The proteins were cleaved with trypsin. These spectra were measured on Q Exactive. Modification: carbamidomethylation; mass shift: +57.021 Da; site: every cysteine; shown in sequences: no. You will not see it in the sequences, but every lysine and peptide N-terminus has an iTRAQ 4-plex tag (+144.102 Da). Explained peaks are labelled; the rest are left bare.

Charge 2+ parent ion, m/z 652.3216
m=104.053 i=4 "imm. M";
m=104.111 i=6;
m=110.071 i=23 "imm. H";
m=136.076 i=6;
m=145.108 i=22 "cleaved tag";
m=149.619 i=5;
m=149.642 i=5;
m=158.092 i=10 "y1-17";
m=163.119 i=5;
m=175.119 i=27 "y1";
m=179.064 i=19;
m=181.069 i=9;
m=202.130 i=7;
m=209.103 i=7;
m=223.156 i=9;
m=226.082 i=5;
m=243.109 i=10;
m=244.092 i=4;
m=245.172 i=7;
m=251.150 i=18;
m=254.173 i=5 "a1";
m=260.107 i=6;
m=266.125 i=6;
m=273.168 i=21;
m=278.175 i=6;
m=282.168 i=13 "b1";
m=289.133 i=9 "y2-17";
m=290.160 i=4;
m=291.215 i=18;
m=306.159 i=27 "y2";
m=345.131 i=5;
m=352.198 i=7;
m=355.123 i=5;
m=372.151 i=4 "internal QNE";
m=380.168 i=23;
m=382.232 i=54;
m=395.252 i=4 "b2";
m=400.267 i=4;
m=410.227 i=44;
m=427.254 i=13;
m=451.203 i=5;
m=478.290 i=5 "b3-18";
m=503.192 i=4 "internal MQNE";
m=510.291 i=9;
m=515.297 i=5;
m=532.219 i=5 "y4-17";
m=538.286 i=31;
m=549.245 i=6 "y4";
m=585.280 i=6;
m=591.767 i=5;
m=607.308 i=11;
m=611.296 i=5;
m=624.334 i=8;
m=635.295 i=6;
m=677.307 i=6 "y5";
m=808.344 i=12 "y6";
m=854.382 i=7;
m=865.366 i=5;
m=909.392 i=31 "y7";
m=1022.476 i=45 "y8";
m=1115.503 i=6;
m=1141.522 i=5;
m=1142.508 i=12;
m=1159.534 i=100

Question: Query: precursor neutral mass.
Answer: 1302.629 Da = 2 × (m/z − 1.00728).

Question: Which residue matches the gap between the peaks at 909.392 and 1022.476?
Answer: The observed gap, 113.084, agrees with the residue mass of leucine or isoleucine (L/I), 113.084.

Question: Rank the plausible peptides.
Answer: {"HLTMQNEMR": 0.99}

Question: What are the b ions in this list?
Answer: b1 and b2.

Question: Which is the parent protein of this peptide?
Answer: Plasminogen receptor (KT) (Plgrkt, Q9D3P8), residues 31 to 39.

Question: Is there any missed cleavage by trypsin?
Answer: There are none.